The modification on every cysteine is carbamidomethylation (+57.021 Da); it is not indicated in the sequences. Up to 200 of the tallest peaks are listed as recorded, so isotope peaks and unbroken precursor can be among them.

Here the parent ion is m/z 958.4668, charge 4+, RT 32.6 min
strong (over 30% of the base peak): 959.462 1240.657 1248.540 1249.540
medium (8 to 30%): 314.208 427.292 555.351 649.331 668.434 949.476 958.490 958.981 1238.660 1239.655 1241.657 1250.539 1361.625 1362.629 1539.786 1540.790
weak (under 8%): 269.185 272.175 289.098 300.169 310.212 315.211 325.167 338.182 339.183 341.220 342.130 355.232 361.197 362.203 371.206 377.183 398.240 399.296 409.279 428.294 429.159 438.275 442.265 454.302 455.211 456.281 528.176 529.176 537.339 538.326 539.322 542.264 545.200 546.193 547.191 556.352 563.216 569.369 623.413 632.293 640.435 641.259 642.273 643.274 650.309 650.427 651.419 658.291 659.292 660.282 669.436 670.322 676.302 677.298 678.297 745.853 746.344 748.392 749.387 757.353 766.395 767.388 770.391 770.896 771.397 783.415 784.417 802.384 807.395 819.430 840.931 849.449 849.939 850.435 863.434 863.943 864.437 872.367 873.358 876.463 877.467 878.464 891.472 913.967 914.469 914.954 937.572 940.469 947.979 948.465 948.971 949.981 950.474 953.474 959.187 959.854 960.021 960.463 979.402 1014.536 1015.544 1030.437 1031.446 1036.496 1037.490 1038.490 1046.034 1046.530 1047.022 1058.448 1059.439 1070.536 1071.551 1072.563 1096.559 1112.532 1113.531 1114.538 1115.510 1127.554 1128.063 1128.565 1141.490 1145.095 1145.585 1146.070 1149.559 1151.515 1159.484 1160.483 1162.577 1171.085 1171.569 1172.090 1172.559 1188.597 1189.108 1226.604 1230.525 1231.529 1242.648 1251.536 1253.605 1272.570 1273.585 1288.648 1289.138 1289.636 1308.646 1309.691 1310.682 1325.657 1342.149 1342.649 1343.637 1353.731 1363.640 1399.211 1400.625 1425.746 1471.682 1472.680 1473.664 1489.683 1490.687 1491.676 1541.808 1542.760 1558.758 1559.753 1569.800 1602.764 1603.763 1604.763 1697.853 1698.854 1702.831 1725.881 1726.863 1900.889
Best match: LGWNAQLPPTERPAYAEPVYSPDELCGAVPVDYR
Posterior probability: 90%
Close rivals: none in contention
Modified residues: only the fixed ones | Calculated mass: 3829.8410 Da | Precursor error: -0.8 ppm | Bonds covered: 15 of 33 | Protein match: Acetyl-CoA carboxylase carboxyltransferase (accB, Q1DG59) | Protein positions: 265-298 | Organism: Myxococcus xanthus | Order not fixed by the main ion series: L1-A5, P8-A14, Y15-E17, P18-V19, P22-E24, P30-D32, Y33-R34
Identified fragments: y5 2+ (325.167), y2 (338.182), y2 M+1 (339.183), b5 (542.264), y5-NH3 (632.293), y5 (649.331), b6 (670.322), y13 2+ (745.853), y6 (748.392), b14 2+ (766.395), b7 (783.415), b7 M+1 (784.417), y7 (819.430), b8-NH3 (863.434), b8-NH3 M+1 (864.437), y8 (876.463), y8 M+1 (877.467), y8 M+2 (878.464), b17 2+ (947.979), y9 (1036.496), b19 2+ (1046.034), b19 2+ M+1 (1046.530), b20 2+ (1127.554), b20 2+ M+1 (1128.063), b20 2+ M+2 (1128.565), y10 (1149.559), b21-NH3 2+ (1162.577), b21 2+ (1171.085), y13-H2O (1472.680), y13-NH3 (1473.664), y13 (1490.687)

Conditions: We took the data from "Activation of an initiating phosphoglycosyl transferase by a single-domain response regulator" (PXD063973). Organism of origin: Myxococcus xanthus DK 1622. Sample conditions: strain: DK1622 background; material: cells. The enzyme used for digestion was trypsin. Fragmentation by HCD; spectra measured on Orbitrap Exploris 480.